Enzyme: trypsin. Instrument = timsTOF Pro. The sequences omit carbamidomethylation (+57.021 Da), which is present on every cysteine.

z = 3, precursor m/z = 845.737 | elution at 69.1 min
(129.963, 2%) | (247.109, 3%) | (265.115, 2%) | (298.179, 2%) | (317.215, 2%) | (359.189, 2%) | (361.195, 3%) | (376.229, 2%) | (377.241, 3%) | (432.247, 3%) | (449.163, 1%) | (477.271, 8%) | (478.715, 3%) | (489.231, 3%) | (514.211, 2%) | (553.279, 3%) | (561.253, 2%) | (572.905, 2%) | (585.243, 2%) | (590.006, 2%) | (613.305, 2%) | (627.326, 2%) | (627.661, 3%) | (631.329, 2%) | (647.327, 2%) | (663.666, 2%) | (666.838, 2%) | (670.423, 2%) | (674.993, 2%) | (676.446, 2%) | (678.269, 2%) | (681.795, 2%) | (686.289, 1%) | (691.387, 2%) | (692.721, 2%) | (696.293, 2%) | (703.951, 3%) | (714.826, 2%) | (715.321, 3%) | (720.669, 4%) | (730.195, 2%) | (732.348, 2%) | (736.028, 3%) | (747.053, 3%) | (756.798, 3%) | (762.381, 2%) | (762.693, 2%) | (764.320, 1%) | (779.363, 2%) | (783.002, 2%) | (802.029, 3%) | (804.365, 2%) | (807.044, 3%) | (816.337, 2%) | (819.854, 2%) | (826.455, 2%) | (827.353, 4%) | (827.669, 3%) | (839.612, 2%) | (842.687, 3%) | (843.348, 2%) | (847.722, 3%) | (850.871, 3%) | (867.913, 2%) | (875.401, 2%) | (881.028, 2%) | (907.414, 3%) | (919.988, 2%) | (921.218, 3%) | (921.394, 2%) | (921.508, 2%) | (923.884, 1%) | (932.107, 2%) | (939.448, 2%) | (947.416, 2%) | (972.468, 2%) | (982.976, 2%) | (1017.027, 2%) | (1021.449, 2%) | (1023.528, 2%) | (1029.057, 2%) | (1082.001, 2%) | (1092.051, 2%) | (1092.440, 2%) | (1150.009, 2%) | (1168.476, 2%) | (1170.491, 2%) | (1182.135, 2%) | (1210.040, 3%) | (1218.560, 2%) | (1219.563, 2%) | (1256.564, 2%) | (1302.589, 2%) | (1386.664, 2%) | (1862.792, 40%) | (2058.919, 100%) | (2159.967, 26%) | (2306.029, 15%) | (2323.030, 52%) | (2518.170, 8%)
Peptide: VLYTPVPEDHQAEITCEAMFGK, fair
Measured neutral mass: 2534.189 Da
Identified fragments: 247.11: int. YT-18; 265.12: int. YT; 477.27: b4; 553.28: y5; 1021.45: y18-17^2+; 1210.04: y21-17^2+; 1218.56: y21^2+; 1256.56: y11; 1862.79: y16; 2058.92: y18; 2159.97: y19; 2323.03: y20